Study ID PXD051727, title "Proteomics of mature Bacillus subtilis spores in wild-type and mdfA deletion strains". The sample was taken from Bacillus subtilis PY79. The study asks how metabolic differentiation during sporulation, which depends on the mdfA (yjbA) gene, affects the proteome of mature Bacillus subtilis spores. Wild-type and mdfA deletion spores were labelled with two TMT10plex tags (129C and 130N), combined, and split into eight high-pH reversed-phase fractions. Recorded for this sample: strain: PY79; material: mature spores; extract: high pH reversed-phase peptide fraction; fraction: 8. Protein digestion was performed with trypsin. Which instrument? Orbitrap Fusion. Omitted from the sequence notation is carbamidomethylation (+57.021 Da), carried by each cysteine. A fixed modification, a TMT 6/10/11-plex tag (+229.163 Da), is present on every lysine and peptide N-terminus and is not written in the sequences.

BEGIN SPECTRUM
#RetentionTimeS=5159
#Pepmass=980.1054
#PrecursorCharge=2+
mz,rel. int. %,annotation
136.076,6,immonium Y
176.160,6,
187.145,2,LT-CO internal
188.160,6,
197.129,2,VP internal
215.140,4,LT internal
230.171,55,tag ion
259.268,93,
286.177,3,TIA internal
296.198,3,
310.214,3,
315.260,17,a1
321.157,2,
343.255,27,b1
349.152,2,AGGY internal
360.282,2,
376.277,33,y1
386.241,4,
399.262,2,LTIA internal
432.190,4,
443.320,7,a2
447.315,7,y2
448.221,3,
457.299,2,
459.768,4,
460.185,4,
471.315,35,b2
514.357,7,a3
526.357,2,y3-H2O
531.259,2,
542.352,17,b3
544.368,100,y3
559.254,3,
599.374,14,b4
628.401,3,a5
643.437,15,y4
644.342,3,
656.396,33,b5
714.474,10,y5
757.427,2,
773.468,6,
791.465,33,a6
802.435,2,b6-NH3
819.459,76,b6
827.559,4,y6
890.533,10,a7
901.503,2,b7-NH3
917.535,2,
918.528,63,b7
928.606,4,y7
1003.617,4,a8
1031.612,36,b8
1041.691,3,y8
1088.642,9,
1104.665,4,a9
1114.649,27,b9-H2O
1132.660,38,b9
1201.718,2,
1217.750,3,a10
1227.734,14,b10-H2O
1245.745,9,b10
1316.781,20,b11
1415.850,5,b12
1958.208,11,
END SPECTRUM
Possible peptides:
#1 LQAGGYVLTIAVPAK	0.99
Molecular formula: C86[13C]8H157N19[15N]2O23
Monoisotopic mass: 1958.1970 Da
Explained intensity: 81%
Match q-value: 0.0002
Organism: Bacillus subtilis
Measured neutral mass: 1958.196 Da
Order not shown by the fragments: none